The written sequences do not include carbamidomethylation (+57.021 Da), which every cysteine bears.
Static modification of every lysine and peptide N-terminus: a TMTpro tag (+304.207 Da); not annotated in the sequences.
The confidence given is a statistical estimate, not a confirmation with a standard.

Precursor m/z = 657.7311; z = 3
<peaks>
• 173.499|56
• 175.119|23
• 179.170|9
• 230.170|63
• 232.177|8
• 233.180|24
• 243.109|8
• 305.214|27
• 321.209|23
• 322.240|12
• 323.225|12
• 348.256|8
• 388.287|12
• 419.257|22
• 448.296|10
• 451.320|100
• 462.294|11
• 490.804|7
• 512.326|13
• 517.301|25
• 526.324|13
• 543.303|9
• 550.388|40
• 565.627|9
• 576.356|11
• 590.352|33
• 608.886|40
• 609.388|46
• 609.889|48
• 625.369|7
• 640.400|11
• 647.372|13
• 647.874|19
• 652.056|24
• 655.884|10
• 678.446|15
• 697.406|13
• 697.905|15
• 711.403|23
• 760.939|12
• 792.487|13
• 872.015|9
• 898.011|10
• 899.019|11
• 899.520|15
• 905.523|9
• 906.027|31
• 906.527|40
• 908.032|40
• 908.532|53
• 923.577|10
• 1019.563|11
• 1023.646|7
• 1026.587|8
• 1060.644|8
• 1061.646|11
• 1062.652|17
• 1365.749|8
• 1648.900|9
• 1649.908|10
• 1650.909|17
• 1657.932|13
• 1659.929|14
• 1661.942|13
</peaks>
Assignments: 451.320 (y1 +K); 550.388 (y2 +V); 678.446 (y3 +Q); 792.487 (y4 +N); 923.577 (b3 +KGE); 462.294 (b3++); 490.804 (b4++ +G); 526.324 (b5++ +A); 590.352 (b6++ +Q); 647.372 (b7++ +N); 711.403 (b8++ +Q); 760.939 (b9++ +V); 652.056 (precursor-NH3+++); 305.214 (cleaved tag); 647.874 (b7++ isotope)
Best candidate: KGEGAQNQVK, probability 99%
Formula: C67[13C]21H150N18[15N]6O25
Precursor mass error: -0.8 ppm
Intensity explained: 28%
Cleavages seen: 7 of 9
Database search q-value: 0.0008
From protein: Ribosome-binding protein 1 (Rrbp1, F1M853)

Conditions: The material is from Rattus norvegicus. The sample: material: whole brain. Protease for the digest: trypsin. Tandem mass spectra were obtained on Orbitrap Fusion by means of HCD fragmentation.